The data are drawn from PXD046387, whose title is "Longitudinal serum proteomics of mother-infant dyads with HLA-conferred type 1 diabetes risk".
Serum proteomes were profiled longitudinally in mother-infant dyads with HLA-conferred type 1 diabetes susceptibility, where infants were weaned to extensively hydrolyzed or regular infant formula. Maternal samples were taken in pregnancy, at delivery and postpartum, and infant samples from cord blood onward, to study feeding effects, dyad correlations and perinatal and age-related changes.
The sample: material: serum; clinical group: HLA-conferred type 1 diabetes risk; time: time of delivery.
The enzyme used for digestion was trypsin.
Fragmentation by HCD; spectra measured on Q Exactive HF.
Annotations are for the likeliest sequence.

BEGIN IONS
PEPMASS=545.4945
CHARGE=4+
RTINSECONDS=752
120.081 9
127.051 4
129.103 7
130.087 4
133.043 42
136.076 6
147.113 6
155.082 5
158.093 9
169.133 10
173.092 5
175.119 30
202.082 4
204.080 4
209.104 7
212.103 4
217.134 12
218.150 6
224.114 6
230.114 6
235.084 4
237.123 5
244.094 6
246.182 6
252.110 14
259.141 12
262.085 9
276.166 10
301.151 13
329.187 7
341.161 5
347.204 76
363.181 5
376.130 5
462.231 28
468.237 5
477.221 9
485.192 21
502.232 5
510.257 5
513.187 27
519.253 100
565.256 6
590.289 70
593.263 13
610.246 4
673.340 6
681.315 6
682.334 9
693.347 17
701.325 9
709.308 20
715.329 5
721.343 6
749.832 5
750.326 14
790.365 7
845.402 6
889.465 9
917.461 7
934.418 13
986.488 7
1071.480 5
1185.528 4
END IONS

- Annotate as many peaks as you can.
  immonium F: 120.081
immonium C(cam): 133.043
GP internal: 155.082
y1-NH3: 158.093
AT internal: 173.092
y1: 175.119
GGP internal: 212.103
NH-CO internal: 224.114
AGD internal: 244.094
NH internal: 252.110
y2-NH3: 259.141
b2: 262.085
y2: 276.166
y3: 347.204
PQH internal: 363.181
b3: 376.130
y4: 462.231
b13+++: 477.221
a4: 485.192
y5-NH3: 502.232
b4: 513.187
y5: 519.253
y6: 590.289
b11++: 593.263
b5: 610.246
a6: 681.315
b6: 709.308
b13++: 715.329
y7: 750.326
b8: 934.418
b9: 1071.480
b11: 1185.528

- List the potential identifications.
  1. TC(cam)NHPVPQHGGPFC(cam)AGDATR (high, 99%)

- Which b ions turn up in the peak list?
  b2, b3, b4, b5, b6, b8, b9, b11 and b13.

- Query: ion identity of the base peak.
  The ion y5 gives the peak at m/z 519.253; it corresponds to the last 5 residues (GDATR), charge 1+.

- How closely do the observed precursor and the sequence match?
  Calc. m/z 545.4944, error +0.3 ppm.

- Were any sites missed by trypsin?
  The peptide contains none.